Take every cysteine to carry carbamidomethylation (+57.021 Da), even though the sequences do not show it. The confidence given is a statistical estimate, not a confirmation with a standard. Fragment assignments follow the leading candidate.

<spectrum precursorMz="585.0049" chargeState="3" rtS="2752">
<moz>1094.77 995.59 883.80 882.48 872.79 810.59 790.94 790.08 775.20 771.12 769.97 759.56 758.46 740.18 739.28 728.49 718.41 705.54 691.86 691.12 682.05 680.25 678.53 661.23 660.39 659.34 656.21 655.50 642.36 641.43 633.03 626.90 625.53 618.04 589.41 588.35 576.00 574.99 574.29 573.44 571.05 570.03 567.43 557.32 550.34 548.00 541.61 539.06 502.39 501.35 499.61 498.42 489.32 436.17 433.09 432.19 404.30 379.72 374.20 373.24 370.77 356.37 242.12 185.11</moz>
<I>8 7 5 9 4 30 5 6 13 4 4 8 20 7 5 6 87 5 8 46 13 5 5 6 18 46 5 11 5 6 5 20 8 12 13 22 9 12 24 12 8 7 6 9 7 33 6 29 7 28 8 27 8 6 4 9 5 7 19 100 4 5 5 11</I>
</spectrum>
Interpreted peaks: y3 = 373.24; b13 2+ = 691.12; y6 = 659.34; b10 2+ = 548.00; b10-H2O 2+ = 539.06; y4 = 501.35; b9 2+ = 498.42; b11-H2O 2+ = 574.29; y5 = 588.35; y7 = 758.46; b12 2+ = 626.90; y3 isotope = 374.20; y6 isotope = 660.39; b13-H2O 2+ = 682.05; b12-H2O 2+ = 618.04; b8 = 882.48; y7 isotope = 759.56; b10 = 1094.77; y4 isotope = 502.39; y7 2+ = 379.72; b9 = 995.59; b15 2+ = 790.08; y6-H2O = 641.43
Possible identities:
  ELSRPLSVLVASQPTR [99%]
PTMs: none
Chemical formula: C76H133N23O24
Calculated monoisotopic mass: 1751.9894 Da
Mass error: +2.0 ppm
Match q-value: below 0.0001
Source protein: ABC transporter ATP-binding protein (H641_08692, U1GAL2)
Residues: 432-447
Precursor neutral mass: 1751.993 Da
Order not shown by the fragments: E1-V8, P14-T15

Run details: Sample organism: Cutibacterium granulosum DSM 20700. The peptides result from digestion with trypsin. The instrument was Orbitrap Fusion Lumos, and the fragmentation method was CID. Fragments were measured at unit resolution, so match them within 0.5 m/z.